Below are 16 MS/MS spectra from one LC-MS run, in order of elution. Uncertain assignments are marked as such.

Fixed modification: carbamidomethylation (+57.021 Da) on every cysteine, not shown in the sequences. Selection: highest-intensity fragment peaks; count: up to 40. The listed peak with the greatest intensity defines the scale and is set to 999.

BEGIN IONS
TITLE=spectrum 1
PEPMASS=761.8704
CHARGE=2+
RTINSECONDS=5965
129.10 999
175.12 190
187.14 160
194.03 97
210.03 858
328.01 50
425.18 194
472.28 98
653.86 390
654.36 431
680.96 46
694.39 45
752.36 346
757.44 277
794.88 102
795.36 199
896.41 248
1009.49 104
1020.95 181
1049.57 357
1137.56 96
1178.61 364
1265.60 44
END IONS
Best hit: QQQGALTFAGETDR selected as M+1 - 90%
Explained intensity: 24%
Protein match: Putative glucose-6-phosphate 1-epimerase (PP_5332, Q88C51)
Protein positions: 199-212
Taxon: Pseudomonas putida
Precursor neutral mass: 1521.726 Da (M+1 peak)
Fragment annotation: [(752.36, "precursor-18^2+"), (896.41, "y8"), (795.36, "y7"), (425.18, "b4-17"), (175.12, "y1"), (1009.49, "y9"), (1137.56, "y11"), (1265.60, "y12")]

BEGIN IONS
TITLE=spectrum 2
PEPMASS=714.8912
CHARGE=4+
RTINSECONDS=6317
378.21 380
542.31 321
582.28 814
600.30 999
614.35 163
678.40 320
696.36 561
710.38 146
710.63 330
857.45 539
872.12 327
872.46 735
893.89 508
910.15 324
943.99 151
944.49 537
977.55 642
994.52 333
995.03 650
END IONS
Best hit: KIYVGHGITTSVEDKHITYALRPEK selected as M+1 - 90%
Explained intensity: 46%
Protein match: Spermidine/putrescine import ATP-binding protein PotA (spuF, Q88CK1)
Protein positions: 281-305
Taxon: Pseudomonas putida
Precursor neutral mass: 2855.536 Da (M+1 peak)
Fragment annotation: [(872.46, "y23^3+ M+1"), (977.55, "y8"), (944.49, "y16^2+ M+1"), (378.21, "b7^2+"), (994.52, "y17^2+"), (710.63, "precursor-17^4+ M+1"), (872.12, "y23^3+"), (678.40, "y11^2+"), (614.35, "y10^2+"), (943.99, "y16^2+"), (710.38, "precursor-17^4+")]

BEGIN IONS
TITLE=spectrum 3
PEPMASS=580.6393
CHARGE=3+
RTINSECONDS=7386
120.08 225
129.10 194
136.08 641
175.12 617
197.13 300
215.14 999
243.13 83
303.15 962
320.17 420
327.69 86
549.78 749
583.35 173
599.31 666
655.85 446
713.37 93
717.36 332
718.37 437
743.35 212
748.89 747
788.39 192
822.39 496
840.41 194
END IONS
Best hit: EIADLVVETDERPPR selected as M+1 - 95%
Explained intensity: 48%
Protein match: Shikimate kinase (aroK, Q88CV1)
Protein positions: 142-156
Taxon: Pseudomonas putida
Precursor neutral mass: 1738.896 Da (M+1 peak)
Fragment annotation: [(215.14, "a2"), (549.78, "y9^2+"), (748.89, "y13^2+"), (599.31, "y10^2+"), (175.12, "y1"), (655.85, "y11^2+"), (713.37, "y12^2+"), (327.69, "y5^2+"), (243.13, "b2")]

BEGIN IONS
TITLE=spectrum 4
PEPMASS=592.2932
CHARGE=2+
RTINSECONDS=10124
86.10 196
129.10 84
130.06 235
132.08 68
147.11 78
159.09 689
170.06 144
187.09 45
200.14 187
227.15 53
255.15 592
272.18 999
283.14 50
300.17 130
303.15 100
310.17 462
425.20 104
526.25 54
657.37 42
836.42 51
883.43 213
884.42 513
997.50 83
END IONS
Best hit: WLGGMLTN(+0.98)YK - 99%
Explained intensity: 66%
Protein match: Small ribosomal subunit protein uS2 (rpsB, Q88MI0)
Protein positions: 96-105
Taxon: Pseudomonas putida
Precursor neutral mass: 1182.572 Da
Fragment annotation: [(272.18, "a2"), (159.09, "imm W"), (884.42, "y8"), (310.17, "y2"), (86.10, "imm L/I"), (300.17, "b2"), (425.20, "y3"), (129.10, "y1-18"), (997.50, "y9"), (147.11, "y1"), (526.25, "y4")]

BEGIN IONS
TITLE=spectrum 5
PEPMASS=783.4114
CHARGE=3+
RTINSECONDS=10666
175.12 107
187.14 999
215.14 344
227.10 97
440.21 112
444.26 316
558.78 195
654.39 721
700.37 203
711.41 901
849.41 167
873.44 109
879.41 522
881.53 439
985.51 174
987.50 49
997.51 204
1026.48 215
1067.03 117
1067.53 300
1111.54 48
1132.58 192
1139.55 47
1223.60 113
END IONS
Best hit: TIMASHAHPGLVFGIDGPWGVGK selected as M+1 - 90%
Explained intensity: 40%
Protein match: KAP NTPase domain-containing protein (PP_1936, Q88LJ5)
Protein positions: 178-200
Taxon: Pseudomonas putida
Precursor neutral mass: 2347.212 Da (M+1 peak)
Fragment annotation: [(187.14, "a2"), (215.14, "b2"), (1067.53, "y21^2+ M+1"), (700.37, "y7"), (558.78, "b11^2+"), (1132.58, "y11"), (985.51, "y10"), (849.41, "b8"), (1067.03, "y21^2+")]
Apparently also in the isolation window: LVGYAHAGVEPELMGLGPIPATR (3+), giving y1 175.12, y4 444.26, y6 654.39, y7 711.41, y9 881.53, b10 997.51, b12 1223.60

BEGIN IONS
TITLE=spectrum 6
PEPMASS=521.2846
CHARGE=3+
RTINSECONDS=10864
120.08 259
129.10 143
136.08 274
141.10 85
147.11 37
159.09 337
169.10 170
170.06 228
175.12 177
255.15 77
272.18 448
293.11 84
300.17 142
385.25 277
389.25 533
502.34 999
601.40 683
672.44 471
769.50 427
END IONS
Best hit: WIYENSPAVLTLR - 80%; alternatively WLYDNTPAVLTLR - 15%
The evidence is split between these peptides.
Precursor neutral mass: 1560.832 Da
Fragment annotation for the leading candidate: [(502.34, "y4"), (601.40, "y5"), (389.25, "y3"), (672.44, "y6"), (272.18, "a2"), (769.50, "y7"), (159.09, "imm W"), (385.25, "y7^2+"), (136.08, "imm Y"), (175.12, "y1"), (169.10, "int. PA"), (300.17, "b2"), (141.10, "int. PA-28"), (293.11, "int. YE")]

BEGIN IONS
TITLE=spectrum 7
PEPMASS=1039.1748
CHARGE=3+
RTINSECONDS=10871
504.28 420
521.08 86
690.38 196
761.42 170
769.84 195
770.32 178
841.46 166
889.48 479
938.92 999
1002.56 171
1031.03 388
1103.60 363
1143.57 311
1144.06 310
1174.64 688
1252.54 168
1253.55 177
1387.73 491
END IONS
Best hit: DVSATAMKGNYSEASVAGDVASLQASVTGAAGK selected as M+2 - 60%
Precursor neutral mass: 3114.503 Da (M+2 peak)
Fragment annotation: [(889.48, "y10"), (504.28, "y6"), (690.38, "y8"), (1002.56, "y11"), (761.42, "y9")]

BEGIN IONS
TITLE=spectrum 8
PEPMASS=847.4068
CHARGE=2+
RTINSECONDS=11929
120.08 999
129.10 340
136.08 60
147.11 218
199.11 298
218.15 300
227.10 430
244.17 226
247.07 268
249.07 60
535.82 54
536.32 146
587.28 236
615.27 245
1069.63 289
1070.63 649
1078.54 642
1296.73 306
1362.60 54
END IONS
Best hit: FCLGHPWEFMGIAK selected as M+1 - 90%
Explained intensity: 51%
Precursor neutral mass: 1692.799 Da (M+1 peak)
Fragment annotation: [(120.08, "imm F"), (1078.54, "y9"), (129.10, "y1-18"), (218.15, "y2"), (615.27, "b5"), (587.28, "a5"), (147.11, "y1")]

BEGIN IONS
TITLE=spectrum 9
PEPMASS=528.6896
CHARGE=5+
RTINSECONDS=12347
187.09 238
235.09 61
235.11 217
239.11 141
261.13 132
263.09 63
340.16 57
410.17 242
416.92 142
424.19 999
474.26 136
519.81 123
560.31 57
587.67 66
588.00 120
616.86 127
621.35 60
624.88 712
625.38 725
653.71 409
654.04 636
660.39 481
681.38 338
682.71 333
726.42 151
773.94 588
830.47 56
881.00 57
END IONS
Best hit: THGQPASPTTLGKELANVVYRLER selected as M+2 - 99%
Explained intensity: 56%
Protein match: Adenylosuccinate lyase (purB, Q88FR7)
Protein positions: 170-193
Taxon: Pseudomonas putida
Precursor neutral mass: 2638.412 Da (M+2 peak)
Fragment annotation: [(424.19, "b4"), (654.04, "y17^3+ M+1"), (773.94, "y13^2+"), (653.71, "y17^3+"), (681.38, "y11^2+"), (682.71, "y18^3+"), (239.11, "b2"), (261.13, "b5^2+"), (616.86, "y10^2+"), (588.00, "y15^3+ M+1"), (587.67, "y15^3+"), (621.35, "y16^3+"), (340.16, "b7^2+"), (881.00, "y15^2+"), (560.31, "y9^2+"), (830.47, "y14^2+")]

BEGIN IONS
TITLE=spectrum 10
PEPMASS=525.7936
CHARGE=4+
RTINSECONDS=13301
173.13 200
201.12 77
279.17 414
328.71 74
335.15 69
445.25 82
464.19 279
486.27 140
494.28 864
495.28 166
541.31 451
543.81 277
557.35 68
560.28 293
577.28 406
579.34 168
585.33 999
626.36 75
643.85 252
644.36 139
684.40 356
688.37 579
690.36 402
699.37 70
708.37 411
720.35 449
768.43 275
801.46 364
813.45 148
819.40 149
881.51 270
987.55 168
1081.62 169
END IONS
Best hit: TVREVVEEAVSVIKDAQAR selected as M+1 - 99%
Explained intensity: 59%
Protein match: Energy-dependent translational throttle protein EttA (ettA, Q88Q24)
Protein positions: 85-103
Taxon: Pseudomonas putida
Precursor neutral mass: 2099.145 Da (M+1 peak)
Fragment annotation: [(585.33, "b5"), (494.28, "y9^2+"), (688.37, "y6"), (708.37, "y13^2+"), (801.46, "y7"), (684.40, "b6"), (560.28, "y5"), (543.81, "y10^2+"), (643.85, "y12^2+"), (173.13, "a2"), (579.34, "y11^2+"), (987.55, "y9"), (813.45, "b7"), (486.27, "b4"), (445.25, "y4"), (201.12, "b2"), (699.37, "y13-18^2+")]

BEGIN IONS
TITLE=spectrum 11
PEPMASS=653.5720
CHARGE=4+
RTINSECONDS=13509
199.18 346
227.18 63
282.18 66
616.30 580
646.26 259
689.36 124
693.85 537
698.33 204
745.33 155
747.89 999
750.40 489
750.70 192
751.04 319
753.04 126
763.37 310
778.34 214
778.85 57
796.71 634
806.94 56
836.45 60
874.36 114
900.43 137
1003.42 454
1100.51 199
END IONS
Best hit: MHDYVVEELPALIEAHFPASGER selected as M+1 - 90%
Explained intensity: 61%
Protein match: S-formylglutathione hydrolase (frmC, Q88MF4)
Protein positions: 122-144
Taxon: Pseudomonas putida
Precursor neutral mass: 2610.259 Da (M+1 peak)
Fragment annotation: [(747.89, "y14^2+"), (616.30, "y6"), (1003.42, "b8"), (199.18, "int. LI-28"), (751.04, "b20^3+ M+1"), (763.37, "y7"), (646.26, "b5"), (1100.51, "y10"), (750.70, "b20^3+"), (745.33, "b6"), (900.43, "y8"), (282.18, "int. LPA"), (227.18, "int. LI")]

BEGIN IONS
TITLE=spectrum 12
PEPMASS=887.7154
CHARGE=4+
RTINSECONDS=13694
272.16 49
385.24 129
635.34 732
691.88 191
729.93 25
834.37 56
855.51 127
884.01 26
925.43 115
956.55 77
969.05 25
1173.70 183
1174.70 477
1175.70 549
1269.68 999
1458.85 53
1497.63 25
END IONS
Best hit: AYDPDHLLGEQEELGISLALIPTDTPGVEIGKR selected as M+1 - 45%; alternatively AYDPDHLLGEEEELGISLALIPTDTPGVEIGKR - 45%
The evidence is split between these peptides.
Precursor neutral mass: 3546.832 Da (M+1 peak)
Fragment annotation for the leading candidate: [(1269.68, "y12"), (635.34, "y12^2+"), (691.88, "y13^2+"), (385.24, "int. ISLA"), (855.51, "y8"), (925.43, "b8"), (956.55, "y9"), (834.37, "b15^2+"), (272.16, "int. SLA"), (884.01, "y17^2+"), (1497.63, "b13"), (969.05, "y19^2+")]

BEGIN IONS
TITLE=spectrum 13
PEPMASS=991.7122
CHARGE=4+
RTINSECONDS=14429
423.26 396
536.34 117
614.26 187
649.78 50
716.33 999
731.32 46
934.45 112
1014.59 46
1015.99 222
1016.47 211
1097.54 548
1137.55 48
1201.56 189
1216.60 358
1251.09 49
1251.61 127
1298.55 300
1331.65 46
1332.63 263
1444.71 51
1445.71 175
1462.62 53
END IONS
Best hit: MWDSAHLSGGNAAYVEELYELYLHDPNAVPEEWR selected as M+2 - 60%
Precursor neutral mass: 3962.820 Da (M+2 peak)
Fragment annotation: [(716.33, "y5"), (1097.54, "y9"), (1298.55, "b13"), (1332.63, "y21^2+"), (1015.99, "y16^2+"), (1201.56, "y19^2+"), (614.26, "b12^2+"), (1445.71, "y12-18 M+1"), (934.45, "y15^2+"), (1444.71, "y12-18"), (649.78, "b13^2+"), (1251.09, "y20^2+"), (731.32, "b14^2+")]

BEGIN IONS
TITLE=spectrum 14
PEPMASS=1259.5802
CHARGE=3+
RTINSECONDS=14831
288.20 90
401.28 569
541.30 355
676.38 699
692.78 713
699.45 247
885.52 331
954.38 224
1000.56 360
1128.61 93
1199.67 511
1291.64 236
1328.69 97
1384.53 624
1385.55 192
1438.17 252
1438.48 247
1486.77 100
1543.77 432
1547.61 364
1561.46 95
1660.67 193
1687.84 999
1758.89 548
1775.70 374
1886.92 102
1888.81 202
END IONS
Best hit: RMFSGEMDMNNAYLDIQAGSGGTEAQDWANILLR selected as M+2 - 98%
Explained intensity: 78%
Protein match: Peptide chain release factor 2 (prfB, A0A140FW22)
Protein positions: 116-149
Taxon: Pseudomonas putida
Precursor neutral mass: 3775.719 Da (M+2 peak)
Fragment annotation: [(1687.84, "y16"), (692.78, "b12^2+"), (1384.53, "b12"), (401.28, "y3"), (1758.89, "y17"), (1199.67, "y10"), (1543.77, "y14"), (1775.70, "b15"), (1547.61, "b13"), (1000.56, "y8"), (885.52, "y7"), (699.45, "y6"), (954.38, "b8"), (1888.81, "b16"), (1660.67, "b14"), (1886.92, "y18"), (1486.77, "y13"), (1328.69, "y11"), (1128.61, "y9"), (288.20, "y2")]

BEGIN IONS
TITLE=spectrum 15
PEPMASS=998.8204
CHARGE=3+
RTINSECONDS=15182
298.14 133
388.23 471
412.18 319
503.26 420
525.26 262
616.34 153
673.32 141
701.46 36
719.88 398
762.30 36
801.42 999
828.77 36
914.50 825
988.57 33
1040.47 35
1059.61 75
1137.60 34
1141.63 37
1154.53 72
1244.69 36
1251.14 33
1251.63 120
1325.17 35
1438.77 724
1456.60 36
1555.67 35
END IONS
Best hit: no reliable match
Precursor neutral mass: 2993.439 Da

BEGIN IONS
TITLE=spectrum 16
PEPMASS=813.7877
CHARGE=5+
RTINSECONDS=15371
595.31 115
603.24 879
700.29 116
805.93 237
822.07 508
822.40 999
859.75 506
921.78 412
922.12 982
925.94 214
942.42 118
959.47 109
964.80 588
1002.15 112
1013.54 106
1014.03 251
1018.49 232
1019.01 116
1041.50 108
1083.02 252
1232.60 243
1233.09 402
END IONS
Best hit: MQDLDPIETQEWLDALESVLDKEGEDRAHYLM(+15.99)TR selected as M+2 - 90%
Explained intensity: 77%
Protein match: Pyruvate dehydrogenase E1 component (aceE, Q88QZ5)
Protein positions: 1-34
Taxon: Pseudomonas putida
Precursor neutral mass: 4063.902 Da (M+2 peak)
Fragment annotation: [(822.40, "y21^3+ M+1"), (922.12, "y23^3+ M+1"), (603.24, "b5"), (964.80, "y24^3+"), (822.07, "y21^3+"), (859.75, "y22^3+"), (921.78, "y23^3+"), (1083.02, "y18^2+"), (1232.60, "y21^2+"), (1018.49, "y17^2+"), (942.42, "b8"), (700.29, "b6")]

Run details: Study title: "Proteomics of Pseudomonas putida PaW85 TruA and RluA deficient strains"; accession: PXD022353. Sample source (organism): Pseudomonas putida KT2440. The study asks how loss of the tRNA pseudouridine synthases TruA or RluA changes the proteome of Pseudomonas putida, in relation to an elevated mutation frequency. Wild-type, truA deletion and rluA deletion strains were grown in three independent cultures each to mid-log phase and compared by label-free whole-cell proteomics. Recorded for this sample: strain: PaW85 (KT2440 isogenic); material: whole cells; genotype: wild type; medium: M9 glucose + casamino acids; time: mid-log phase. Enzyme: trypsin. Instrument | LTQ Orbitrap XL.